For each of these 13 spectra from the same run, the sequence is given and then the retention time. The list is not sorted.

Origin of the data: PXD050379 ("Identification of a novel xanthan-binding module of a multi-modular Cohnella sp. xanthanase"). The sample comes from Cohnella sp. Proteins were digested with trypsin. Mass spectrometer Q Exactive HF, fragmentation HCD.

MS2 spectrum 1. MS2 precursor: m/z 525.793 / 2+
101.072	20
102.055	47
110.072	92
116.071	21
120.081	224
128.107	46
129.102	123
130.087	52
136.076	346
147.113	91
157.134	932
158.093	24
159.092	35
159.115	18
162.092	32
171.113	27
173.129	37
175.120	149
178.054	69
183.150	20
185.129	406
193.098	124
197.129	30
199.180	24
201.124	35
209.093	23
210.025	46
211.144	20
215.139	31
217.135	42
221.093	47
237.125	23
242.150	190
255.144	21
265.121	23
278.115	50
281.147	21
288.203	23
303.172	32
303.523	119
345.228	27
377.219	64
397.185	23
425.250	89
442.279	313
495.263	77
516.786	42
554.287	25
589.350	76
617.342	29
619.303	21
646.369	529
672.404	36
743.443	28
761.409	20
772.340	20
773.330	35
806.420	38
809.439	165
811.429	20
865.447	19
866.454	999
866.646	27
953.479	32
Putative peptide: ALGYGFPGIR
How sure: high
Fragment annotation: y8 at 866.454 | a2 at 157.134 | y6 at 646.369 | b2 at 185.129 | immonium Y at 136.076 | y4 at 442.279 | immonium F at 120.081 | b3 at 242.150 | y7 at 809.439 | y1 at 175.120 | internal-GY-CO at 193.098 | y4-NH3 at 425.250 | y5 at 589.350 | internal-GYG at 278.115 | internal-GY at 221.093 | precursor-H2O^2 at 516.786 | internal-LG at 171.113 | y3 at 345.228 | y1-NH3 at 158.093 | y2 at 288.203
Eluted at 51.7 min

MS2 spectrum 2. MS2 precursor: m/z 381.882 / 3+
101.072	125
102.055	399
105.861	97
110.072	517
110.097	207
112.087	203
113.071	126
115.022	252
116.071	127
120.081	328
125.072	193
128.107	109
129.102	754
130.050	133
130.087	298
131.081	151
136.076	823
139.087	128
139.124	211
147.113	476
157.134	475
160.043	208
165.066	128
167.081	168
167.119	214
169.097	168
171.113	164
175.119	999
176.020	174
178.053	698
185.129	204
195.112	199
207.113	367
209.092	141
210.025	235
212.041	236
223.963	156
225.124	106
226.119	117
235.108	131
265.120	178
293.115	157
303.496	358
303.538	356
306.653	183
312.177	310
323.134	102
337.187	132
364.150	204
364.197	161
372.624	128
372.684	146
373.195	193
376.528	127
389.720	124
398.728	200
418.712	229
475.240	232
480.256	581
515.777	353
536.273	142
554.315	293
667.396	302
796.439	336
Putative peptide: LAYEINKHR
How sure: high
Fragment annotation: y1 at 175.119 | immonium Y at 136.076 | y7^2 at 480.256 | immonium H at 110.072 | a2 at 157.134 | immonium E at 102.055 | y8^2 at 515.777 | y6 at 796.439 | y2 at 312.177 | y5 at 667.396 | y4 at 554.315 | b2-H2O at 167.119 | internal-AYE at 364.150 | b2 at 185.129 | immonium R-NH3 at 112.087 | y6^2 at 398.728 | y6-H2O^2 at 389.720
Eluted at 26.9 min

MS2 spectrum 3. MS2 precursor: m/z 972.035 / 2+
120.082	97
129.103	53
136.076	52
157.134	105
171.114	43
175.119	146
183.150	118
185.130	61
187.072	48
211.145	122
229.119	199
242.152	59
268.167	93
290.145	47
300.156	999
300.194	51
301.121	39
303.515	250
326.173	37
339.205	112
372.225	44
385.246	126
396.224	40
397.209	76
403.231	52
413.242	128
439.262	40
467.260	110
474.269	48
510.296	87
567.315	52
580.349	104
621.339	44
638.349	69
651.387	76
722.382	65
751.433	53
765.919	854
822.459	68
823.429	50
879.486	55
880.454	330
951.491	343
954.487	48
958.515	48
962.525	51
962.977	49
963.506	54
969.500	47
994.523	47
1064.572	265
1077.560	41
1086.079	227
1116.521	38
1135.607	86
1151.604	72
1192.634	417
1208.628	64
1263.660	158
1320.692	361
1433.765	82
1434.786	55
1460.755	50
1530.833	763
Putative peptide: IDALPLGAGALAGTTFAIDR
How sure: high
Fragment annotation: b3 at 300.156 | y16^2 at 765.919 | y16 at 1530.833 | y12 at 1192.634 | y14 at 1320.692 | y9 at 951.491 | y8 at 880.454 | y10 at 1064.572 | b2 at 229.119 | y13 at 1263.660 | y1 at 175.119 | b4 at 413.242 | a4 at 385.246 | internal-LP at 211.145 | internal-LP-CO at 183.150 | internal-PLGA at 339.205 | internal-PLGAGA at 467.260 | internal-AL-CO at 157.134 | immonium F at 120.082 | internal-PLG at 268.167 | b5 at 510.296 | y11 at 1135.607 | y15 at 1433.765 | internal-DALP at 397.209 | y17^2 at 822.459 | y6 at 722.382 | internal-AL at 185.130 | internal-LGA at 242.152 | b10 at 879.486 | precursor-NH3^2 at 963.506 | b8 at 751.433 | y3 at 403.231 | y7 at 823.429 | y4 at 474.269 | internal-DA at 187.072 | y2 at 290.145 | y5 at 621.339 | internal-LG at 171.114 | internal-PLGAG at 396.224
Eluted at 61.9 min

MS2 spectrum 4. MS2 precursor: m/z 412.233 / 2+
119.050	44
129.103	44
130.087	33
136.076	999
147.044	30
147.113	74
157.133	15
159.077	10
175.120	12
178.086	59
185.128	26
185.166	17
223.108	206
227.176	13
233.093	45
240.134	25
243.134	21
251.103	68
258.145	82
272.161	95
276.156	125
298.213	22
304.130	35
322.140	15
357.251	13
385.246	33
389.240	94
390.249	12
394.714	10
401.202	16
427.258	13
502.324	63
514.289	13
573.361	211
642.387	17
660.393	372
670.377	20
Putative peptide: YSALIEK
How sure: high
Fragment annotation: immonium Y at 136.076 | y6 at 660.393 | y5 at 573.361 | a2 at 223.108 | y2 at 276.156 | internal-SAL at 272.161 | y3 at 389.240 | y2-H2O at 258.145 | y1 at 147.113 | b2 at 251.103 | y4 at 502.324 | b2-H2O at 233.093 | y1-H2O at 129.103 | b3-H2O at 304.130 | internal-SALI at 385.246 | y1-NH3 at 130.087 | internal-AL at 185.128 | internal-ALI at 298.213 | internal-IE at 243.134 | y6-H2O at 642.387 | b3 at 322.140 | internal-AL-CO at 157.133 | internal-ALIE at 427.258 | internal-LI at 227.176 | internal-SA at 159.077
Eluted at 35.3 min

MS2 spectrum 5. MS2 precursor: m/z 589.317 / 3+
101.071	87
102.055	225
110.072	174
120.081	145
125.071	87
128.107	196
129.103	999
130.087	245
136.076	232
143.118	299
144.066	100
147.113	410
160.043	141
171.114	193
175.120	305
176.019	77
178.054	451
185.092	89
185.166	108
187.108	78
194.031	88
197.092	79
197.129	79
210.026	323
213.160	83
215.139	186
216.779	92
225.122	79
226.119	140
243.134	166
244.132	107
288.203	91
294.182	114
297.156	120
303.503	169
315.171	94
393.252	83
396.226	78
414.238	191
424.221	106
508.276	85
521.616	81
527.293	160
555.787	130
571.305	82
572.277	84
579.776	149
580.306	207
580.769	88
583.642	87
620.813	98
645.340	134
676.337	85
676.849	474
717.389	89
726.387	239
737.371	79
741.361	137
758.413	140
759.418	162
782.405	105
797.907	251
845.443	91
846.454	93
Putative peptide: ADKVLEINTHHDVFK
How sure: high
Fragment annotation: y1-H2O at 129.103 | y11^2 at 676.849 | y1 at 147.113 | y1-NH3 at 130.087 | y12^2 at 726.387 | immonium E at 102.055 | b4 at 414.238 | immonium H at 110.072 | y13^3 at 527.293 | immonium F at 120.081 | y5 at 645.340 | y9^2 at 555.787 | b3-H2O at 297.156 | y2 at 294.182 | y6 at 782.405 | b3 at 315.171 | y12-H2O^2 at 717.389 | precursor-NH3^3 at 583.642 | y4 at 508.276 | y3 at 393.252 | y3^2 at 197.129 | b4-H2O at 396.226
Eluted at 38.2 min

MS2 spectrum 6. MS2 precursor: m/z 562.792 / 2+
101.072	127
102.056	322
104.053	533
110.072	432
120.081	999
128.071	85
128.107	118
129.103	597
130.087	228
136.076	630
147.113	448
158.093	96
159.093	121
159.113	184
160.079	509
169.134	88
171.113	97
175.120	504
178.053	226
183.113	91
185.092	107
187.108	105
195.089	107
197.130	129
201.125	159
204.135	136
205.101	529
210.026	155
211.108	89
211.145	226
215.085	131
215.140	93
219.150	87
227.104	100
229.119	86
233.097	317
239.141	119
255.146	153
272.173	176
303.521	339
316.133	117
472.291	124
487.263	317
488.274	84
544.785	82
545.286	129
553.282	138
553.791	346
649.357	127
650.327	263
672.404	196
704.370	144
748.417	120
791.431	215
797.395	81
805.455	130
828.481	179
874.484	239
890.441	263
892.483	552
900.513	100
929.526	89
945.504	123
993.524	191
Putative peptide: MTSGVEM(+15.99)LLK
How sure: high
Fragment annotation: y1-H2O at 129.103 | y8 at 892.483 | immonium M at 104.053 | a2 at 205.101 | y1 at 147.113 | precursor-H2O^2 at 553.791 | immonium E at 102.056 | b2 at 233.097 | y8-H2O at 874.484 | y1-NH3 at 130.087 | y9 at 993.524 | y8-CH4SO at 828.481 | b2-H2O at 215.085 | y7 at 805.455 | y5 at 649.357 | y6 at 748.417
Eluted at 47.4 min

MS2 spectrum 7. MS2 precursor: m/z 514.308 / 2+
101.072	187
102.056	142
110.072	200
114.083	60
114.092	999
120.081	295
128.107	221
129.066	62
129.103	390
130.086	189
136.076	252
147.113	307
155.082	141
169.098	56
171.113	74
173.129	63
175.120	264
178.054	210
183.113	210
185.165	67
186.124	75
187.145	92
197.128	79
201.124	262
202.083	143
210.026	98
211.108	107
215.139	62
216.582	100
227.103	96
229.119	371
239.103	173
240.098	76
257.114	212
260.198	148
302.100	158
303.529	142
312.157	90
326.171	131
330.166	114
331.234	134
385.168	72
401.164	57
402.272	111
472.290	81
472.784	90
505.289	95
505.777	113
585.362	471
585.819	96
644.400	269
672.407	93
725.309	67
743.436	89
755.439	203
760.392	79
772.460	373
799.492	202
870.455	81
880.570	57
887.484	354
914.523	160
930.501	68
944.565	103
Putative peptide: LDTLPEVIK
How sure: high
Fragment annotation: y5 at 585.362 | y1-H2O at 129.103 | b2 at 229.119 | y1 at 147.113 | a2 at 201.124 | y7 at 799.492 | y1-NH3 at 130.086 | y8 at 914.523 | y2 at 260.198 | immonium E at 102.056 | internal-PEV at 326.171 | b3 at 330.166 | b2-H2O at 211.108 | b3-H2O at 312.157
Eluted at 49.2 min

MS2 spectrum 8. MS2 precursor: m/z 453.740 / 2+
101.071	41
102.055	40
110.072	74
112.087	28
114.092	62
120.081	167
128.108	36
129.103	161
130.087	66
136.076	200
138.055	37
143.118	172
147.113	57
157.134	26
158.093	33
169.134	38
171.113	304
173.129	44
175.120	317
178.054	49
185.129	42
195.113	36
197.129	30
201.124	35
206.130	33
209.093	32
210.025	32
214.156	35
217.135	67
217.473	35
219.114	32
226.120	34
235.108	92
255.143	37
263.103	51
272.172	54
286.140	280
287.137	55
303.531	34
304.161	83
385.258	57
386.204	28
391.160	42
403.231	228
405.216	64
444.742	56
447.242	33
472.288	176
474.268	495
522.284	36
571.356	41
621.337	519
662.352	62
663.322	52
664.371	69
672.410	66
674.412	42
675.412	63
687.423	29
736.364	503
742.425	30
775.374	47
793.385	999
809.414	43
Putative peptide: LGDFAVER
How sure: high
Fragment annotation: y7 at 793.385 | y5 at 621.337 | y6 at 736.364 | y4 at 474.268 | y1 at 175.120 | b2 at 171.113 | b3 at 286.140 | y3 at 403.231 | a2 at 143.118 | immonium F at 120.081 | internal-DF-CO at 235.108 | y2 at 304.161 | y2-NH3 at 287.137 | internal-DF at 263.103 | y7-H2O at 775.374 | internal-GDFA at 391.160 | immonium E at 102.055 | y1-NH3 at 158.093 | internal-FA at 219.114 | y3-NH3 at 386.204 | immonium R-NH3 at 112.087
Eluted at 40.7 min

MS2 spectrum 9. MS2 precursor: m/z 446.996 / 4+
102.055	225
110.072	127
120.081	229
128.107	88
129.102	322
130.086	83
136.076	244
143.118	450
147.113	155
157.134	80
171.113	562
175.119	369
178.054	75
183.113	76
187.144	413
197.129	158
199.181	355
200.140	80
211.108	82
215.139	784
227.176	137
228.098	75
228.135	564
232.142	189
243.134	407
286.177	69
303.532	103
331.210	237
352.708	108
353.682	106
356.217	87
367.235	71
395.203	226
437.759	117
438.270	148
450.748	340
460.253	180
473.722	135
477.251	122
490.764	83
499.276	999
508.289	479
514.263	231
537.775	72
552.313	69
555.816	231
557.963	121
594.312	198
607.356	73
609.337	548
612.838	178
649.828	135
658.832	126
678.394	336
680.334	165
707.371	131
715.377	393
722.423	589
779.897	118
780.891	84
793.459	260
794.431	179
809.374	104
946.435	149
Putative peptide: ILELELKHEGYEVGR
How sure: high
Fragment annotation: internal-ELKH at 508.289 | y12^2 at 715.377 | y1 at 175.119 | a2 at 199.181 | immonium Y at 136.076 | y3 at 331.210 | internal-KHE at 395.203 | immonium E at 102.055 | y10^2 at 594.312 | y2 at 232.142 | y4 at 460.253 | y6 at 680.334 | y8 at 946.435 | b2 at 227.176 | y8^2 at 473.722 | y11-H2O^2 at 649.828 | immonium H at 110.072 | y11^2 at 658.832 | y12^3 at 477.251 | y14^3 at 557.963 | y13^2 at 779.897 | y7 at 809.374 | b3 at 356.217 | y9^2 at 537.775
Eluted at 44.9 min

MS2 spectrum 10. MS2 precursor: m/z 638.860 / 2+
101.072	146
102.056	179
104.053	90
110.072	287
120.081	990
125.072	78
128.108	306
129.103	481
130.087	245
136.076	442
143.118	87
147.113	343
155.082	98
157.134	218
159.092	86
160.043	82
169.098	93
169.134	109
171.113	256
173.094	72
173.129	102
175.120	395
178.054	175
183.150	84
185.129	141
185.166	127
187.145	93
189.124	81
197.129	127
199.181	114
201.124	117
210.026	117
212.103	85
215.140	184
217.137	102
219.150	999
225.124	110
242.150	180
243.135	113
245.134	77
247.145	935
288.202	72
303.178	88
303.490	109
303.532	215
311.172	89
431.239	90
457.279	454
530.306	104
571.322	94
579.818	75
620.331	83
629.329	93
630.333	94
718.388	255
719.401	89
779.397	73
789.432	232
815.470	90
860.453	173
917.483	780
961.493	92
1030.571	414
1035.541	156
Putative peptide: FVIGAAFNPNVK
How sure: high
Fragment annotation: a2 at 219.150 | immonium F at 120.081 | b2 at 247.145 | b9 at 917.483 | y1-H2O at 129.103 | y4 at 457.279 | y10 at 1030.571 | y1 at 147.113 | internal-IG at 171.113 | y6 at 718.388 | y1-NH3 at 130.087 | y7 at 789.432 | internal-IGA at 242.150 | y8 at 860.453 | y5 at 571.322 | internal-PNV at 311.172 | internal-IG-CO at 143.118 | internal-NP at 212.103
Eluted at 52.5 min

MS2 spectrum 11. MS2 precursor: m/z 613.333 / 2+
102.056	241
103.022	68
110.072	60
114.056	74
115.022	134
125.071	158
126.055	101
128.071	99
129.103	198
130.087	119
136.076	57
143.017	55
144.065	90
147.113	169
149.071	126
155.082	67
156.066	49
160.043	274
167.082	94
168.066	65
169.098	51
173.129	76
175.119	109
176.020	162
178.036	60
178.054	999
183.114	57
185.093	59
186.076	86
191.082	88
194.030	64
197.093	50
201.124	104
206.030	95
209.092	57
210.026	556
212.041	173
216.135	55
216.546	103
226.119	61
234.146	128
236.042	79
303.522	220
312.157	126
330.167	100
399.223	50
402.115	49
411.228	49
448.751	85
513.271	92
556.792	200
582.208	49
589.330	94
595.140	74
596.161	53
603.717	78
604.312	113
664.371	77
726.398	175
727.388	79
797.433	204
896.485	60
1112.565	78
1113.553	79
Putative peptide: ISEVAHNIQSK
How sure: high
Fragment annotation: immonium E at 102.056 | y7 at 797.433 | y10^2 at 556.792 | y1-H2O at 129.103 | y6 at 726.398 | y1 at 147.113 | y2 at 234.146 | b3-H2O at 312.157 | y1-NH3 at 130.087 | b2 at 201.124 | b3 at 330.167 | y5 at 589.330 | y9^2 at 513.271 | y8^2 at 448.751 | y10 at 1112.565 | a2 at 173.129 | immonium H at 110.072 | y8 at 896.485 | b2-H2O at 183.114 | y2-H2O at 216.135 | y7^2 at 399.223 | b4-H2O at 411.228
Eluted at 26.3 min

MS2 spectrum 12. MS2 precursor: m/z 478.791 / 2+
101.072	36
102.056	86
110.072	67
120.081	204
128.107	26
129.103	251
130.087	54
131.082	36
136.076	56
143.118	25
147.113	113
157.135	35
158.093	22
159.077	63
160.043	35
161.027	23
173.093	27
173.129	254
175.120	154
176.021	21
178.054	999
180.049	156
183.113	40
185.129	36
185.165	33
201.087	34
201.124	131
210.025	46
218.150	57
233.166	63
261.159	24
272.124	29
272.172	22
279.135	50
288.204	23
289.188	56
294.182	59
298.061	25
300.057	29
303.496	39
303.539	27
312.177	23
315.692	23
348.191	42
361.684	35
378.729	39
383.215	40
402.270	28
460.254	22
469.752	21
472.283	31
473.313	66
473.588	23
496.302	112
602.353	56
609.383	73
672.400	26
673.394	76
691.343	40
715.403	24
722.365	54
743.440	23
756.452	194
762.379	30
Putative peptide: TVFIIAHR
How sure: high
Fragment annotation: a2 at 173.129 | immonium F at 120.081 | y6 at 756.452 | y1 at 175.120 | b2 at 201.124 | y4 at 496.302 | y5 at 609.383 | immonium H at 110.072 | internal-VFII at 473.313 | b3 at 348.191 | y3 at 383.215 | b2-H2O at 183.113 | y6^2 at 378.729 | y2 at 312.177 | y1-NH3 at 158.093
Eluted at 40.6 min

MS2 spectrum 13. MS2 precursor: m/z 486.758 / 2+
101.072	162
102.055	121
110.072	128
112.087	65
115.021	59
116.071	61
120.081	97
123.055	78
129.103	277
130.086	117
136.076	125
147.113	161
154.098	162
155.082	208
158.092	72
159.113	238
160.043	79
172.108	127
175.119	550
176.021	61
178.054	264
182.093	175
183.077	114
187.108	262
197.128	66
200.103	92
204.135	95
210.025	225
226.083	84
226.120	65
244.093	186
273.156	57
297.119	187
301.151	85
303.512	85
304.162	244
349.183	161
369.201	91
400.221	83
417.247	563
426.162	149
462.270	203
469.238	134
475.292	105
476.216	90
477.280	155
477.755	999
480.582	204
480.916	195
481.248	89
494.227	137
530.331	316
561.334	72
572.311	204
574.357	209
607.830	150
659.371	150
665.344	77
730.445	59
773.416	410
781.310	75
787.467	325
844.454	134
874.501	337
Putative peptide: QANEILER
How sure: fairly high
Fragment annotation: precursor-H2O^2 at 477.755 | y3 at 417.247 | y1 at 175.119 | y6 at 773.416 | y4 at 530.331 | y2 at 304.162 | b3-NH3 at 297.119 | internal-NE at 244.093 | b2-H2O at 182.093 | a1 at 101.072 | y5 at 659.371 | b4-NH3 at 426.162 | y7 at 844.454 | a2 at 172.108 | immonium E at 102.055 | b2-NH3 at 183.077 | b2 at 200.103 | internal-NE-H2O at 226.083 | y3-NH3 at 400.221 | y1-NH3 at 158.092 | immonium R-NH3 at 112.087
Eluted at 33.2 min